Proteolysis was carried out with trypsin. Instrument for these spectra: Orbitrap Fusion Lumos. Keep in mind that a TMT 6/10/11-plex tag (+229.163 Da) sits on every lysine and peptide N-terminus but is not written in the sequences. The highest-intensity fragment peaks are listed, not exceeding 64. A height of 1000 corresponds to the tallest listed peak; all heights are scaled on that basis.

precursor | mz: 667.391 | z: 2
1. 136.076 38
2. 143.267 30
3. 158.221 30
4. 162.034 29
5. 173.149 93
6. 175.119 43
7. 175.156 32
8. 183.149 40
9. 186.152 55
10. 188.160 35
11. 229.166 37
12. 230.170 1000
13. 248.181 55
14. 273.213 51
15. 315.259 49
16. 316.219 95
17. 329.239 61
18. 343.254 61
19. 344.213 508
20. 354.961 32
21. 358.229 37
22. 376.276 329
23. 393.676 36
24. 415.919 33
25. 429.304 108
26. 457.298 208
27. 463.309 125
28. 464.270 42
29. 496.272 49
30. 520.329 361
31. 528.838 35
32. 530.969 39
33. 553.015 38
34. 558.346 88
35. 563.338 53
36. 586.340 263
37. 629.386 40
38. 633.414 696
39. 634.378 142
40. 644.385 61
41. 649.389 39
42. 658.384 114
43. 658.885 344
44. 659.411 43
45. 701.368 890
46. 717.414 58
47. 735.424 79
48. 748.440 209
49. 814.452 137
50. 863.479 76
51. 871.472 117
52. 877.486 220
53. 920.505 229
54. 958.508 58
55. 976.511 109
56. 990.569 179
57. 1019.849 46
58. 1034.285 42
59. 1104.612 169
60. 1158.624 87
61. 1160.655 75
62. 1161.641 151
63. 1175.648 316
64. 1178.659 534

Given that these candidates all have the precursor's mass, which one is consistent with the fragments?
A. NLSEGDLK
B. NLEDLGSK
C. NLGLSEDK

The answer is B. Number of matched b and y ions: 6 for A, 14 for B and 6 for C.

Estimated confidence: 99%
Ion assignments:
- 230.170: cleaved tag
- 316.219: a1
- 344.213: b1
- 376.276: y1
- 429.304: a2
- 457.298: b2
- 463.309: y2
- 520.329: y3
- 558.346: a3
- 586.340: b3
- 633.414: y4
- 658.384: parent-18^2+
- 701.368: b4
- 748.440: y5
- 814.452: b5
- 871.472: b6
- 877.486: y6
- 958.508: b7
- 990.569: y7